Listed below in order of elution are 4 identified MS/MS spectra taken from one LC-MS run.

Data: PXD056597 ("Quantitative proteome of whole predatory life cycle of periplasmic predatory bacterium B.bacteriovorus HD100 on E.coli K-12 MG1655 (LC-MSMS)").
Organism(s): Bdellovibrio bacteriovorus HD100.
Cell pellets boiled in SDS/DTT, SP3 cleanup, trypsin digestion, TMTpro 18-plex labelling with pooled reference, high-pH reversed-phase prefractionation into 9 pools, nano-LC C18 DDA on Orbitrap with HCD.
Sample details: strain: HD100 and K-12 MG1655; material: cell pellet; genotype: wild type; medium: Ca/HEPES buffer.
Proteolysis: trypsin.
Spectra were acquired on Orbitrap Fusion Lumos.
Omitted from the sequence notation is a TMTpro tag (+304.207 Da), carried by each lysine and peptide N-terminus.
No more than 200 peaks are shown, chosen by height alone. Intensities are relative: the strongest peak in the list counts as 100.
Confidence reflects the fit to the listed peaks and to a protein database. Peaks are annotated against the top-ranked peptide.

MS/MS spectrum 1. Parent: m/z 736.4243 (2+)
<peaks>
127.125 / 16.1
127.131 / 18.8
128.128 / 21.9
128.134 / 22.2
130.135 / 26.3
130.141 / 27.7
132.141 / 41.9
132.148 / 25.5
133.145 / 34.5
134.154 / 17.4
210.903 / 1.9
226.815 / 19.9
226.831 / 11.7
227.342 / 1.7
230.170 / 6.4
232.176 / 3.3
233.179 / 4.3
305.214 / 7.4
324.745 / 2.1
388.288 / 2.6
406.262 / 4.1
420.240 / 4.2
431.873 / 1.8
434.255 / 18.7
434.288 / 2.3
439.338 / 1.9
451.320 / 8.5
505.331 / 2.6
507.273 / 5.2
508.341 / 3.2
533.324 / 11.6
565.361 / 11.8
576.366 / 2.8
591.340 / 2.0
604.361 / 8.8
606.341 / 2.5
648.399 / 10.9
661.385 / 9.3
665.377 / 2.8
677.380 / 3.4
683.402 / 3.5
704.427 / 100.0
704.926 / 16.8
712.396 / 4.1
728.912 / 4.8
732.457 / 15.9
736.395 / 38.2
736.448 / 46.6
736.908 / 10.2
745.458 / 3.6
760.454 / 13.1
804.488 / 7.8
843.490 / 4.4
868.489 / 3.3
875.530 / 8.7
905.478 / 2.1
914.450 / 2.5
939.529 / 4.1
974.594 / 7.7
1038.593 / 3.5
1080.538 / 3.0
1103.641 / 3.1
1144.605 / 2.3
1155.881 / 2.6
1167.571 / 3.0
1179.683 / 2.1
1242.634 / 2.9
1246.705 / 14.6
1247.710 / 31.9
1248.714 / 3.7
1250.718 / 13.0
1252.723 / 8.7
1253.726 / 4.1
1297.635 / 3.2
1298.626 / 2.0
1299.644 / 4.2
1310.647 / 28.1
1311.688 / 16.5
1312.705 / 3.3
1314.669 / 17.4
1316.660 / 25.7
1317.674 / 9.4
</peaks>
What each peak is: 127.125 tag reporter, 127.131 tag reporter, 128.128 tag reporter, 128.134 tag reporter, 130.135 tag reporter, 130.141 tag reporter, 132.141 tag reporter, 132.148 tag reporter, 133.145 tag reporter, 134.154 tag reporter, 305.214 cleaved tag, 406.262 a1, 434.255 b1, 434.288 y1-17, 451.320 y1, 505.331 a2, 508.341 y2, 533.324 b2, 565.361 y3, 576.366 a3, 604.361 b3, 648.399 y4-64, 661.385 b4, 704.427 precursor-64^2, 704.926 precursor-64^2+i, 712.396 y4, 732.457 a5, 760.454 b5, 804.488 y6-64, 843.490 b6-64, 868.489 y6, 875.530 y7-64, 939.529 y7, 974.594 y8-64, 1038.593 y8
Proposed peptide: EVAGVM[Oxidation]GGK
Probability correct: 0.99
Share of listed intensity explained: 58%
Cleavages seen: 8 of 8
Protein match: Alanine--tRNA ligase (alaS, P61698)

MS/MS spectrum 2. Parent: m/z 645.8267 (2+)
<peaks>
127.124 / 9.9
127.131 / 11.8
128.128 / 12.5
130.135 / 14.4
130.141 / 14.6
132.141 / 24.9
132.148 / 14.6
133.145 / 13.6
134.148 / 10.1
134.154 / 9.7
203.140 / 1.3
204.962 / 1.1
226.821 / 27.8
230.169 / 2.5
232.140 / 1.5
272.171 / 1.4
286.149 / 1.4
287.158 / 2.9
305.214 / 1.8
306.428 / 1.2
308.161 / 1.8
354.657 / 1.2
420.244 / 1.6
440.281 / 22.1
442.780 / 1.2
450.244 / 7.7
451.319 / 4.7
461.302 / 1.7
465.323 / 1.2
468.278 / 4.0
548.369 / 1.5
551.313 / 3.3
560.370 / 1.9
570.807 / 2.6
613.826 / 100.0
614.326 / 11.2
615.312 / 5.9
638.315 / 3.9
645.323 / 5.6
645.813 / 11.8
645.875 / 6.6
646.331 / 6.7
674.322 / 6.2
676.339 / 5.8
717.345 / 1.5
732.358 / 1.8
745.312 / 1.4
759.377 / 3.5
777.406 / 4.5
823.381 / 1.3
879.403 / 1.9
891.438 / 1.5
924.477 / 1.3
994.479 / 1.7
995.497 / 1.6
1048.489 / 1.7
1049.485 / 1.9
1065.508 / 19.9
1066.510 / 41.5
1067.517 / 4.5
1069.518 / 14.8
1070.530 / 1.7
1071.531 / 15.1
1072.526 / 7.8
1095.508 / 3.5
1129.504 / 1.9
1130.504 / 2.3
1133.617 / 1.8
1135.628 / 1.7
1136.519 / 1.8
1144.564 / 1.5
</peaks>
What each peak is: 127.124 tag reporter, 127.131 tag reporter, 128.128 tag reporter, 130.135 tag reporter, 130.141 tag reporter, 132.141 tag reporter, 132.148 tag reporter, 133.145 tag reporter, 134.148 tag reporter, 134.154 tag reporter, 232.140 y2, 286.149 y3-17, 305.214 cleaved tag, 440.281 a1, 450.244 y4, 468.278 b1, 551.313 b2-64, 613.826 precursor-64^2, 614.326 precursor-64^2+i, 615.312 b2, 676.339 y6, 759.377 y7-64, 777.406 b4-64, 823.381 y7, 924.477 b5-64
Proposed peptide: YM[Oxidation]PEFAGR
Probability correct: 0.90
Share of listed intensity explained: 57%
Cleavages seen: 4 of 7
Protein match: Oligoribonuclease (Bd1346, Q6MNB4)

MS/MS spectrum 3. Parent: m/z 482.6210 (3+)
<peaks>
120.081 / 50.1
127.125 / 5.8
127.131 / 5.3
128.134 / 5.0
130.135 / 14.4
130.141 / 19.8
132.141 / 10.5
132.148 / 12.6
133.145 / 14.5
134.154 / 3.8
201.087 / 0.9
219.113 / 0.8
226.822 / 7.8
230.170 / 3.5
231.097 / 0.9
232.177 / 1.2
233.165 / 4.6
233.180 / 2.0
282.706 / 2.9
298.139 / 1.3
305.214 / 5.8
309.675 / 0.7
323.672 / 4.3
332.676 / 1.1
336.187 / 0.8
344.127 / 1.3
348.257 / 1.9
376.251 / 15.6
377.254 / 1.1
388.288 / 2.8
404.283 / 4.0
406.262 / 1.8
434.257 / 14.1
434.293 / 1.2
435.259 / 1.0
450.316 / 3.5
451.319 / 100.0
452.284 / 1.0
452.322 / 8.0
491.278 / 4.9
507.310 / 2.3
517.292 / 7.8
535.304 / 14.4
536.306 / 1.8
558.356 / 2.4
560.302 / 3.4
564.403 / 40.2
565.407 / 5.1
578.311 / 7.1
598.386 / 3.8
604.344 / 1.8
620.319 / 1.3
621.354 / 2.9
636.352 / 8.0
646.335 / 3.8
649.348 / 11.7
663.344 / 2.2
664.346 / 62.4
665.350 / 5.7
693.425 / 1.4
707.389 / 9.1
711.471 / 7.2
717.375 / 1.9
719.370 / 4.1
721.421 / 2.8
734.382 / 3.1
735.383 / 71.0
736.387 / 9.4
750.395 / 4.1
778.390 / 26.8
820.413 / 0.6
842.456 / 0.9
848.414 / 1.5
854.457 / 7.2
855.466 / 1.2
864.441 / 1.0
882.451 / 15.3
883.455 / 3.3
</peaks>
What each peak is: 120.081 immonium F, 127.125 tag reporter, 127.131 tag reporter, 128.134 tag reporter, 130.135 tag reporter, 130.141 tag reporter, 132.141 tag reporter, 132.148 tag reporter, 133.145 tag reporter, 134.154 tag reporter, 201.087 internal-EA, 219.113 internal-AF, 231.097 internal-TE, 282.706 y2^2, 305.214 cleaved tag, 406.262 a1, 434.257 b1, 434.293 y1-17, 435.259 b1+i, 451.319 y1, 452.322 y1+i, 507.310 a2, 517.292 b2-18, 535.304 b2, 536.306 b2+i, 564.403 y2, 565.407 y2+i, 636.352 a3, 646.335 b3-18, 664.346 b3, 665.350 b3+i, 707.389 a4, 711.471 y3, 717.375 b4-18, 735.383 b4, 736.387 b4+i, 854.457 a5, 855.466 a5+i, 864.441 b5-18, 882.451 b5, 883.455 b5+i
Proposed peptide: ETEAFLK
Probability correct: 0.98
Share of listed intensity explained: 79%
Cleavages seen: 6 of 6
Protein match: S1 motif domain-containing protein (Bd0954, Q6MPA5)

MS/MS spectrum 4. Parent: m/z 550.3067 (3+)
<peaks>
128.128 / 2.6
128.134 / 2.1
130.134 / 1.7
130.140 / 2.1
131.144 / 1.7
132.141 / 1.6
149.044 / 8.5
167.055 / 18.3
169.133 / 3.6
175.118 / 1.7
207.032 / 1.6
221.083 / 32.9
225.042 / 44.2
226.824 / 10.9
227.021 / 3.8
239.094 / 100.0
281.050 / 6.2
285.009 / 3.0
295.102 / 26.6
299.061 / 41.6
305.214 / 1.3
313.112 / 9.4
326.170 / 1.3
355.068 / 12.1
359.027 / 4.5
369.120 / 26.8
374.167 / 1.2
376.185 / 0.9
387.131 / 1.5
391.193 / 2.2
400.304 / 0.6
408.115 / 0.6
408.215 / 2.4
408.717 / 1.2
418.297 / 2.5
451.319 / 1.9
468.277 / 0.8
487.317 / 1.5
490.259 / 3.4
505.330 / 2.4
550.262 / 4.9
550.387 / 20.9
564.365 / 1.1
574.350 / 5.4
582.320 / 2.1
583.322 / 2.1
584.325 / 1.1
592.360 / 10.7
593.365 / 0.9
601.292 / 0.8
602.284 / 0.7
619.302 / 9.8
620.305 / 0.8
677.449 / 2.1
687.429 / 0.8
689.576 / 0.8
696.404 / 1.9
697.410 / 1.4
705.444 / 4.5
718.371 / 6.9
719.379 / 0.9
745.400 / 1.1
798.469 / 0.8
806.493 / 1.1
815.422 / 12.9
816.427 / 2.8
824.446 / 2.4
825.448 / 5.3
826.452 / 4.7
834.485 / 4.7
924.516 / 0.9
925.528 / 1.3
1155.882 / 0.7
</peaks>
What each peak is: 128.128 tag reporter, 128.134 tag reporter, 130.134 tag reporter, 130.140 tag reporter, 131.144 tag reporter, 132.141 tag reporter, 175.118 y1, 305.214 cleaved tag, 374.167 y3-17, 391.193 y3, 408.215 y7^2, 408.717 y7^2+i, 418.297 b1, 487.317 b2-18, 490.259 y4, 505.330 b2, 564.365 a3, 574.350 b3-18, 592.360 b3, 593.365 b3+i, 601.292 y5-18, 619.302 y5, 620.305 y5+i, 677.449 a4, 687.429 b4-18, 705.444 b4, 718.371 y6, 719.379 y6+i, 806.493 a5, 815.422 y7, 816.427 y7+i, 834.485 b5
Proposed peptide: LSSLEPVEVSER
Probability correct: 0.99
Share of listed intensity explained: 19%
Cleavages seen: 10 of 11
Protein match: Fe-S oxidoreductase (Bd1940, Q6MLR6)